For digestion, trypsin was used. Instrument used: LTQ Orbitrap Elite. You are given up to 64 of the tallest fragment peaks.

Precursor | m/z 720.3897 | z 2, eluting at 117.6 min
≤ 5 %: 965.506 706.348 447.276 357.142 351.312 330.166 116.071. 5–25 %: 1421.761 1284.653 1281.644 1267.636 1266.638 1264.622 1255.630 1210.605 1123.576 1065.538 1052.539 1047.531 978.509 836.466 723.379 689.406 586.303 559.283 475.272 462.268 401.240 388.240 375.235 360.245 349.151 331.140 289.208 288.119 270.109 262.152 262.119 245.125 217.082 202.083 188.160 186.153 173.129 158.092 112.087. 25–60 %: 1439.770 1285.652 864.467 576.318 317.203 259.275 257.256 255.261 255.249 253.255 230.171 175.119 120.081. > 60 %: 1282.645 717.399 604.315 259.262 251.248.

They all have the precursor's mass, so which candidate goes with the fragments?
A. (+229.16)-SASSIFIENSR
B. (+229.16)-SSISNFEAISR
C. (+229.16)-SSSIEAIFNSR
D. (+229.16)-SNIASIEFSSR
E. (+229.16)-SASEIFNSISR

E
Matched b and y fragment ions: 8 for A, 6 for B, 4 for C, 4 for D and 17 for E.

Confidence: 99%
Annotated peaks:
- 112.087: imm(R-NH3)
- 120.081: imm(F)
- 158.092: y1-NH3
- 175.119: y1
- 230.171: whole tag
- 245.125: y2-NH3
- 262.152: y2
- 270.109: int ASE-H2O
- 288.119: int ASE
- 289.208: a1
- 317.203: b1
- 330.166: int SEI
- 331.140: int FNS-H2O
- 349.151: int FNS
- 360.245: a2
- 375.235: y3
- 388.240: b2
- 447.276: a3
- 462.268: y4
- 475.272: b3
- 559.283: y5-NH3
- 576.318: a4
- 586.303: b4-H2O
- 604.315: b4
- 689.406: a5
- 706.348: y6-NH3
- 717.399: b5
- 723.379: y6
- 836.466: y7
- 864.467: b6
- 965.506: y8
- 978.509: b7
- 1047.531: b8-H2O
- 1052.539: y9
- 1065.538: b8
- 1123.576: y10
- 1439.770: parent